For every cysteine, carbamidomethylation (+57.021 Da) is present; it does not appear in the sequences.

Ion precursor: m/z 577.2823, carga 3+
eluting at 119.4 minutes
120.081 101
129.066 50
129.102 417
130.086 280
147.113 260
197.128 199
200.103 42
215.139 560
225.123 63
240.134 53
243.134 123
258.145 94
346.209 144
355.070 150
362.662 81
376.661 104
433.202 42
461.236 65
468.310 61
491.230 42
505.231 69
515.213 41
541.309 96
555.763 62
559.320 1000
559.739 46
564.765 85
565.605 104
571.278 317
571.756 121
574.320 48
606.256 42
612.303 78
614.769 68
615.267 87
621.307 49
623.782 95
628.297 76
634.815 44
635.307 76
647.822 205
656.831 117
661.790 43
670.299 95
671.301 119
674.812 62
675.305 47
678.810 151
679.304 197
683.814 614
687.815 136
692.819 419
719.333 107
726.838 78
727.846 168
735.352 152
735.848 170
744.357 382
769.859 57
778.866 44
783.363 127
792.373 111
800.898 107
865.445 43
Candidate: ELLQTELSGFLDAQK with a calcium ion in place of two protons (+37.947 Da); the site is not settled
How sure: 90%
From protein: Protein S100-A1 (S100A1, P02639)
Protein's organism: Bos taurus
Measured neutral mass: 1728.825 Da
Peak identities: 215.14 a2, 129.10 y1-18, 744.36 y13(2+), 571.28 p-18(3+), 130.09 y1-17, 147.11 y1, 679.30 y12-17(2+), 735.85 y13-17(2+), 735.35 y13-18(2+), 678.81 y12-18(2+), 346.21 y3, 687.82 y12(2+), 243.13 b2, 800.90 y14(2+), 120.08 Imm-F, 623.78 y11(2+), 258.15 y2-17, 615.27 y11-17(2+), 461.24 y4, 225.12 b2-18, 574.32 y5, 865.45 y8, 200.10 internal-AQ

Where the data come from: Organism(s): Bos taurus. Recorded for this sample: material: rod outer segment membranes. Digestion was done with trypsin. For these measurements the instrument was Orbitrap Exploris 480 and fragmentation was done by HCD.